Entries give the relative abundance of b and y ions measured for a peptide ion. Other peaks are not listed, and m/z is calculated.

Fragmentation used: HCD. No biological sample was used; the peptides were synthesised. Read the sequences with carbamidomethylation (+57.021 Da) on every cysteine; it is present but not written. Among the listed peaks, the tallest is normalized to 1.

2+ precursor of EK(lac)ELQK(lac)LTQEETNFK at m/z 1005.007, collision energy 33
147.113:0.231 "y1"
294.181:0.290 "y2"
330.166:0.653 "b2"
408.224:0.312 "y3"
459.209:0.736 "b3"
509.272:0.509 "y4"
555.277:0.168 "y9²⁺"
572.293:0.126 "b4"
638.314:0.304 "y5"
767.357:0.322 "y6"
895.416:0.255 "y7"
900.467:0.134 "b6"
996.463:1.000 "y8"
1109.547:0.776 "y9"
1309.663:0.662 "y10"
1437.722:0.274 "y11"
1550.806:0.188 "y12"
1679.849:0.105 "y13"

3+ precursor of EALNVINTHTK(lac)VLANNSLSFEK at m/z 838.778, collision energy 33
147.113:0.338 "y1"
201.087:1.000 "b2"
276.155:0.224 "y2"
314.171:0.152 "b3"
423.224:0.274 "y3"
428.214:0.201 "b4"
510.256:0.739 "y4"
527.282:0.189 "b5"
623.340:0.182 "y5"
710.372:0.228 "y6"
711.385:0.073 "y12²⁺"
824.415:0.222 "y7"
830.439:0.251 "y14²⁺"
880.963:0.127 "y15²⁺"
937.984:0.287 "y16²⁺"
938.458:0.622 "y8"
994.526:0.488 "y17²⁺"
1009.495:0.756 "y9"
1044.060:0.209 "y18²⁺"
1093.564:0.163 "b10"
1101.082:0.370 "y19²⁺"
1122.579:0.698 "y10"
1221.647:0.380 "y11"
1421.763:0.252 "y12"
1522.811:0.401 "y13"
1659.870:0.108 "y14"

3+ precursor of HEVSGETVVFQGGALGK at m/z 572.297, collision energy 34
147.113:0.370 "y1"
159.113:0.023 "y3²⁺"
204.134:0.371 "y2"
267.109:0.265 "b2"
315.682:0.043 "y7²⁺"
317.218:0.192 "y3"
320.140:0.039 "b6²⁺"
366.177:0.196 "b3"
370.664:0.090 "b7²⁺"
388.255:0.089 "y4"
389.216:0.058 "y8²⁺"
420.198:0.034 "b8²⁺"
445.277:0.110 "y5"
453.209:0.083 "b4"
502.298:0.811 "y6"
510.231:0.103 "b5"
630.357:0.336 "y7"
639.273:0.429 "b6"
675.357:0.048 "y14²⁺"
740.321:0.815 "b7"
777.425:1.000 "y8"
839.389:0.647 "b8"
876.494:0.526 "y9"
938.458:0.286 "b9"
975.562:0.053 "y10"

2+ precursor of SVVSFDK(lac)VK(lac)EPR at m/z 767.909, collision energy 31
175.119:0.188 "y1"
187.108:1.000 "b2"
272.172:0.644 "y2"
286.176:0.219 "b3"
373.208:0.099 "b4"
401.214:0.248 "y3"
450.761:0.015 "y6²⁺"
508.275:0.048 "y7²⁺"
520.277:0.041 "b5"
581.809:0.024 "y8²⁺"
601.330:0.384 "y4"
635.304:0.016 "b6"
674.859:0.025 "y10²⁺"
700.399:0.320 "y5"
724.393:0.010 "y11²⁺"
835.420:0.010 "b7"
900.515:0.214 "y6"
934.488:0.002 "b8"
1015.542:0.378 "y7"
1162.610:0.302 "y8"
1249.642:0.469 "y9"
1263.647:0.007 "b10"
1348.711:0.127 "y10"

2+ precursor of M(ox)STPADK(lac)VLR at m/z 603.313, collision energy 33
175.119:1.000 "y1"
235.075:0.277 "b2"
288.203:0.173 "y2"
387.229:0.130 "y6²⁺"
435.756:0.121 "y7²⁺"
504.212:0.076 "b5"
587.388:0.108 "y4"
702.414:0.116 "y5"
773.452:0.124 "y6"
870.504:0.803 "y7"
971.552:0.108 "y8"

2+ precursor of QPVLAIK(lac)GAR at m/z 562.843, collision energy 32
175.119:0.144 "y1"
226.119:0.024 "b2"
246.156:0.033 "y2"
303.178:0.317 "y3"
308.692:0.046 "y5²⁺"
325.187:0.039 "b3"
344.211:0.044 "y6²⁺"
400.753:0.039 "y7²⁺"
438.271:0.002 "b4"
450.287:0.007 "y8²⁺"
498.814:0.039 "y9²⁺"
503.294:0.443 "y4"
509.308:0.002 "b5"
616.378:0.788 "y5"
687.415:1.000 "y6"
800.499:0.481 "y7"
879.530:0.001 "b8"
899.567:0.507 "y8"
950.567:0.012 "b9"
996.620:0.020 "y9"

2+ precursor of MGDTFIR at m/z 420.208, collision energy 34
175.119:0.477 "y1"
189.069:0.343 "b2"
288.203:0.047 "y2"
326.177:1.000 "y5²⁺"
354.687:0.049 "y6²⁺"
651.346:0.416 "y5"
708.367:0.922 "y6"

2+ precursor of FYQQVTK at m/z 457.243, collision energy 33
147.113:0.357 "y1"
248.160:0.561 "y2"
311.139:0.103 "b2"
347.229:0.280 "y3"
383.708:0.071 "y6²⁺"
475.287:0.384 "y4"
567.256:0.038 "b4"
603.346:0.924 "y5"
766.409:1.000 "y6"

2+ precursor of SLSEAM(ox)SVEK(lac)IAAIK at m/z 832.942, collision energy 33
147.113:1.000 "y1"
201.123:0.797 "b2"
260.197:0.326 "y2"
288.155:0.233 "b3"
331.234:0.331 "y3"
402.271:0.779 "y4"
417.198:0.056 "b4"
488.235:0.082 "b5"
515.355:0.345 "y5"
589.328:0.124 "y10²⁺"
624.847:0.042 "y11²⁺"
635.271:0.041 "b6"
715.471:0.337 "y6"
821.371:0.043 "b8"
844.514:0.790 "y7"
943.582:0.389 "y8"
950.414:0.090 "b9"
1030.614:0.913 "y9"
1150.530:0.047 "b10"
1177.650:0.393 "y10"
1248.687:0.266 "y11"
1377.729:0.083 "y12"
1464.761:0.147 "y13"

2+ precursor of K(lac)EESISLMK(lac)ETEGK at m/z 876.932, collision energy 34
147.113:0.563 "y1"
204.134:0.354 "y2"
330.166:0.774 "b2"
333.177:0.295 "y3"
434.225:0.543 "y4"
459.209:0.435 "b3"
546.241:0.224 "b4"
563.267:0.289 "y5"
763.383:0.410 "y6"
894.424:0.333 "y7"
1007.508:1.000 "y8"
1094.540:0.792 "y9"
1294.656:0.367 "y11"
1423.698:0.458 "y12"